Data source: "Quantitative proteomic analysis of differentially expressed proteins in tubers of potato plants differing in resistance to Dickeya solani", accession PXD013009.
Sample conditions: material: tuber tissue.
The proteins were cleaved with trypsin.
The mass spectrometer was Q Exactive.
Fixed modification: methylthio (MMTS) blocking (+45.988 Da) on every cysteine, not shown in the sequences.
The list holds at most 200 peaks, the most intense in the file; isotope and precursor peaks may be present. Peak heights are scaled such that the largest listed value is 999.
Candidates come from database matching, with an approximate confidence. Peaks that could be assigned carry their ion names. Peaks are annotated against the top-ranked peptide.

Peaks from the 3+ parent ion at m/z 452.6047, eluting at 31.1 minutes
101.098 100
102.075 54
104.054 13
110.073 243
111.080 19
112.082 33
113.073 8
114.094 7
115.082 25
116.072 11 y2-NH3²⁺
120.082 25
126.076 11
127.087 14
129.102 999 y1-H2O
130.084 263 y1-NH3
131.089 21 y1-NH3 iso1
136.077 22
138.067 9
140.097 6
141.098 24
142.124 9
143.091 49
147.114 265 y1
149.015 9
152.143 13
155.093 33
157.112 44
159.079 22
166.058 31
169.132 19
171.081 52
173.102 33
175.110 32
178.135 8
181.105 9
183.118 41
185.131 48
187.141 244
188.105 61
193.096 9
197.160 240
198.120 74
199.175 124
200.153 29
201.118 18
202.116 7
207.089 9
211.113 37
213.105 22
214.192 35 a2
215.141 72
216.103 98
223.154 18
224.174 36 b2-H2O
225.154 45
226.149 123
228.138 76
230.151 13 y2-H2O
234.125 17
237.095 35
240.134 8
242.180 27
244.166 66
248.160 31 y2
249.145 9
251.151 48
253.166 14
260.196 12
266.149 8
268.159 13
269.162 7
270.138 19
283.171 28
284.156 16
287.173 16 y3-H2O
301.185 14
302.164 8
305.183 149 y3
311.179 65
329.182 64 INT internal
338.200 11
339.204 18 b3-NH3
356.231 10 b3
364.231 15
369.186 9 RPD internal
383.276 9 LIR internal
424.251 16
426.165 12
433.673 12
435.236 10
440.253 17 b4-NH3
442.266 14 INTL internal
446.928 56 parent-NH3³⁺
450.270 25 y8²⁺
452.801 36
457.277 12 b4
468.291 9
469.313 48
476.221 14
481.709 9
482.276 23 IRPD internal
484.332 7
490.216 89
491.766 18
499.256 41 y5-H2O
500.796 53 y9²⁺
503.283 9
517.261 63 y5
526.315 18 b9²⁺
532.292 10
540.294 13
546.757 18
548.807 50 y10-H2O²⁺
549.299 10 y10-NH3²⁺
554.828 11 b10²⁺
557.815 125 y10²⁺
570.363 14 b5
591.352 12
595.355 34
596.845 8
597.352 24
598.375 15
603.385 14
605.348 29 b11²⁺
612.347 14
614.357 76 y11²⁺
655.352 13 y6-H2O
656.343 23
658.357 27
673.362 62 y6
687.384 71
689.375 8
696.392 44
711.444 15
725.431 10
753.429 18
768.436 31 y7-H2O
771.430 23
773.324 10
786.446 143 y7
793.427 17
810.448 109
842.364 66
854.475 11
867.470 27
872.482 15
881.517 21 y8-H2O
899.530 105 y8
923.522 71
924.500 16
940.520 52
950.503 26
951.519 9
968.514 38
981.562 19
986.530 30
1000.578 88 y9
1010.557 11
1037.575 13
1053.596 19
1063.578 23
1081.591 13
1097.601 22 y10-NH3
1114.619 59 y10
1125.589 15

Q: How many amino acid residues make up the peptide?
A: A total of 12 residues.

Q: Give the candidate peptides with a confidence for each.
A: KINTLIRPDGTK (0.99)